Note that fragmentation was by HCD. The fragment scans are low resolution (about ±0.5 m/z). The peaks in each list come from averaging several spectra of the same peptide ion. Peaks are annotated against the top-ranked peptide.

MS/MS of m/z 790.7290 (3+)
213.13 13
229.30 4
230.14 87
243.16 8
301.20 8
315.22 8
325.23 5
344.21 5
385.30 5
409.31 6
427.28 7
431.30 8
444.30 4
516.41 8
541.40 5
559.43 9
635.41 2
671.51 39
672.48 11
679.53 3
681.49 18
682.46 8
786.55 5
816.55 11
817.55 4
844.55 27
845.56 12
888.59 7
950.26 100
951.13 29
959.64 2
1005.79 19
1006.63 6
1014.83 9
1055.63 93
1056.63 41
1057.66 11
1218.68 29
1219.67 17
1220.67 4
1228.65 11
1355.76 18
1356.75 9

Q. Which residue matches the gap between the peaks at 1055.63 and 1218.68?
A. The interval measures 163.05 and matches tyrosine (Y), residue mass 163.06.

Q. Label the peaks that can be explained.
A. 671.51 is y6; 786.55 is y7; 1055.63 is y10; 1218.68 is y11; 1355.76 is y12; 950.26 is y17++; 1014.83 is y18++; 230.14 is b2; 1005.79 is y18-H2O++; 213.13 is b2-NH3; 325.23 is b3-H2O; 672.48 is y6 M+1; 1056.63 is y10 M+1; 1219.67 is y11 M+1; 1356.75 is y12 M+1

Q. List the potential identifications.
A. DNLEPYLGLHYPATDIPQASR [high, 99%]

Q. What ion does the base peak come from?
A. Ion y17++ is the peak at m/z 950.26: the last 17 residues (PYLGLHYPATDIPQASR), charge 2+.